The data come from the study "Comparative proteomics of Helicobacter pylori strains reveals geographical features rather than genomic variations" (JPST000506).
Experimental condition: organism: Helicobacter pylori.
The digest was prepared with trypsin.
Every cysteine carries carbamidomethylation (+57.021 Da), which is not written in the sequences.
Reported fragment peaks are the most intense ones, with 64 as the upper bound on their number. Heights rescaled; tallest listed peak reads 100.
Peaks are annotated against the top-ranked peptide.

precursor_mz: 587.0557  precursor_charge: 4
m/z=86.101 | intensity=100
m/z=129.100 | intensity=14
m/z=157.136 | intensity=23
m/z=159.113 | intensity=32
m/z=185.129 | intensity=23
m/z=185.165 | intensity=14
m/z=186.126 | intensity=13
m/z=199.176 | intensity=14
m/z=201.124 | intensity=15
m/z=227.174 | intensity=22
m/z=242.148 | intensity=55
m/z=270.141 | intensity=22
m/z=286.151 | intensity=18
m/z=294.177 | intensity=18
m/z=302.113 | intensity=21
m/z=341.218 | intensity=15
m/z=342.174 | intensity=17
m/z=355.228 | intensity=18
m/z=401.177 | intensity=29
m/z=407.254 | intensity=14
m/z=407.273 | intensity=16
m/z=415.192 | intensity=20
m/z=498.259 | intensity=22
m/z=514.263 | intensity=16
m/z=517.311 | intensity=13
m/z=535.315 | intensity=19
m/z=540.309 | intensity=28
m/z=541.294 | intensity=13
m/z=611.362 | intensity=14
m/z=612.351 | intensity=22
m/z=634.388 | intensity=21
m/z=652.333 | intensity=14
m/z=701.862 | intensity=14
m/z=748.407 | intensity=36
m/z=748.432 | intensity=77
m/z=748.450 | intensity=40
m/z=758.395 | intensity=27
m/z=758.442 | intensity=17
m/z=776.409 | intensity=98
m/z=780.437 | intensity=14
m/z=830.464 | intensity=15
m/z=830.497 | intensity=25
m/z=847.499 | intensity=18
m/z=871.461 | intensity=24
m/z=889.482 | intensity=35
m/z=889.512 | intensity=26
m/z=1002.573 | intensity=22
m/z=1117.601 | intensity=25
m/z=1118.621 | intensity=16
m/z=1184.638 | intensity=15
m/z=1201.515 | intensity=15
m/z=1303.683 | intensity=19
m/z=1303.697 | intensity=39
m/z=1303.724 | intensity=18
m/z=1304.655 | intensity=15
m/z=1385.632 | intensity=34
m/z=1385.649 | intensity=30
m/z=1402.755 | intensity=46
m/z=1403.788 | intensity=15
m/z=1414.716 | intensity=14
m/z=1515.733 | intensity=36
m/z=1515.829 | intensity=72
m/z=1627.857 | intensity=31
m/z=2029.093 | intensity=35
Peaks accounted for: 294.177 -> y2 +FK, 535.315 -> y4 +QI, 634.388 -> y5 +V, 748.432 -> y6 +N, 847.499 -> y7 +V, 1303.724 -> y11, 185.129 -> b2 +AL, 1385.649 -> b12, 129.100 -> y1-H2O, 517.311 -> y4-H2O, 830.464 -> y7-NH3, 157.136 -> a2
Likeliest peptide: ALNDEELEKVEDLVNVQIFK
Estimated confidence: strong, 90%
PTMs: none
Formula: C104H169N25O36
Monoisotopic mass: 2344.2162 Da
Error: -9.6 ppm
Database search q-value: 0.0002
Order not fixed by the main ion series: A1-L2, N3-K9, V10-D12, Q17-I18, F19-K20